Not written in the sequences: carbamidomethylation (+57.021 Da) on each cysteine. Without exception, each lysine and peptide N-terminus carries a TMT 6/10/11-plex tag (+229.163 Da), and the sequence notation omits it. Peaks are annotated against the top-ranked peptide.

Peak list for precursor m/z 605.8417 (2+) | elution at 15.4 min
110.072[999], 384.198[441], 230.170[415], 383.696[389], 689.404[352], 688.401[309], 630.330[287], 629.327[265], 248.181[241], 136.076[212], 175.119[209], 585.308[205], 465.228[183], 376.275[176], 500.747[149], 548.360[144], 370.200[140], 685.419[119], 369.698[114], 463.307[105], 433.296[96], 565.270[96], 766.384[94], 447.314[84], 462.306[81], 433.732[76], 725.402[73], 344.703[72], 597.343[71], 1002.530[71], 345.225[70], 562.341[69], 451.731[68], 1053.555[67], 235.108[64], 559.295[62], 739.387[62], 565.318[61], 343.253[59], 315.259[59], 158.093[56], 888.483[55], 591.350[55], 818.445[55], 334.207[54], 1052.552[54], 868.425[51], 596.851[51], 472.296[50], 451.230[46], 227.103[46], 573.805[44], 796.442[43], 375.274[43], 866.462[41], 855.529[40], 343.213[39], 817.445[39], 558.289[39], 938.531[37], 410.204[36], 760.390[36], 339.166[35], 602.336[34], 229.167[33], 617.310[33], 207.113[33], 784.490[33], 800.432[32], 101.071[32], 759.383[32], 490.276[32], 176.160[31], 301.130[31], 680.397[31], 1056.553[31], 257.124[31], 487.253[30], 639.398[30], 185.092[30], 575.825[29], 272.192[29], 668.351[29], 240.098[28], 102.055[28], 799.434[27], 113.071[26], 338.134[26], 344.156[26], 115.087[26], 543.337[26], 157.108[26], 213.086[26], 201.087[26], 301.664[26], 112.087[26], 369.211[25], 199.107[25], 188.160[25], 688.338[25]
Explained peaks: 175.12 y1 +R, 345.23 y3 +LG, 668.35 y6 +HGE, 739.39 y7 +A, 370.20 y7^2+, 868.43 y8 +E, 343.25 b1 +I, 472.30 b2 +E, 543.34 b3 +A, 680.40 b4 +H, 369.21 b5^2+ +G, 866.46 b6 +E, 433.73 b6^2+, 490.28 b7^2+ +L, 157.11 y1-18, 158.09 y1-17, 315.26 a1, 102.06 imm. E, 110.07 imm. H, 112.09 imm. R-17, 230.17 tag ion
Match: IEAHGELGR
Match probability: 0.99
Modifications: only the fixed ones | Intensity explained: 28% | Backbone bonds with an ion: 8 of 8 | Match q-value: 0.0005 | Protein match: Ferrous iron transport protein A (DQK91_19655, A0A6P1ZES1) | Residues: 22-30 | Taxon: Oceanidesulfovibrio marinus

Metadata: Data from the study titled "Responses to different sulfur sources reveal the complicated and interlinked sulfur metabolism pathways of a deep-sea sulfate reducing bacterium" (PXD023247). Organism(s): Oceanidesulfovibrio marinus. Experimental condition: run type: fraction series; strain: CS1; material: cells. Proteins were cut into peptides with trypsin. Spectra were acquired by HCD fragmentation; the instrument was Q Exactive Plus.